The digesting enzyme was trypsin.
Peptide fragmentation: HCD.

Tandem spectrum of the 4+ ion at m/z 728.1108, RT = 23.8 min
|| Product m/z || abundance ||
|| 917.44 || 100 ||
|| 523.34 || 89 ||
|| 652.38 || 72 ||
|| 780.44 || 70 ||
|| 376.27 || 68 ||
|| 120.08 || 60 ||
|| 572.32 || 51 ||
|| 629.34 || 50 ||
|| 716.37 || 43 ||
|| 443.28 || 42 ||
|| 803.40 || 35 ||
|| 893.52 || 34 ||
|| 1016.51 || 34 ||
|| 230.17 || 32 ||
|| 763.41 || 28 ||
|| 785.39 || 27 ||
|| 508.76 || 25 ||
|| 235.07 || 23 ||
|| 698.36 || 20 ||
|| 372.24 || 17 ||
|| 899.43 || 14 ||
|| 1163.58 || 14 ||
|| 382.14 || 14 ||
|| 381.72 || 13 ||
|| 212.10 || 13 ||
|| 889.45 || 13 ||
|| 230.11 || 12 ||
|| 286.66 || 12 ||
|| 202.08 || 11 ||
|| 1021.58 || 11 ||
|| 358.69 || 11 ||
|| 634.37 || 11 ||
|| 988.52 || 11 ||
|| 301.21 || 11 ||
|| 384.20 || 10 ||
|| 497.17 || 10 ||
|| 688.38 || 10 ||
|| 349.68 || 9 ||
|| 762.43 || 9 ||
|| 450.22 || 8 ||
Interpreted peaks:
y1 +K(tmt): 376.27
y2 +F: 523.34
y3 +E: 652.38
y4 +Q: 780.44
y5 +I: 893.52
y6 +Q: 1021.58
b1 +(tmt)-A: 301.21
b2 +A: 372.24
b3 +A: 443.28
b4 +E: 572.32
b5 +G: 629.34
b6 +S: 716.37
b7 +S: 803.40
b8 +N: 917.44
b9 +V: 1016.51
b10 +F: 1163.58
y3-H2O: 634.37
y4-H2O: 762.43
y4-NH3: 763.41
y4-H2O^2: 381.72
b6-H2O: 698.36
b7-H2O: 785.39
b8-H2O: 899.43
a6: 688.38
a8: 889.45
a9: 988.52
int. SN: 202.08
int. QT-H2O: 212.10
int. QT: 230.11
int. SM(ox): 235.07
int. FSM(ox): 382.14
int. SM(ox)FD: 497.17
imm F: 120.08
cleaved tag: 230.17
Top candidate: (tmt)-AAAEGSSNVFSM(ox)FDQTQIQEFK(tmt)
Conf.: 0.99
Cleavages seen: 16 of 21
Neutral mass: 2908.414 Da
Residues whose order the peaks leave open: S11-T16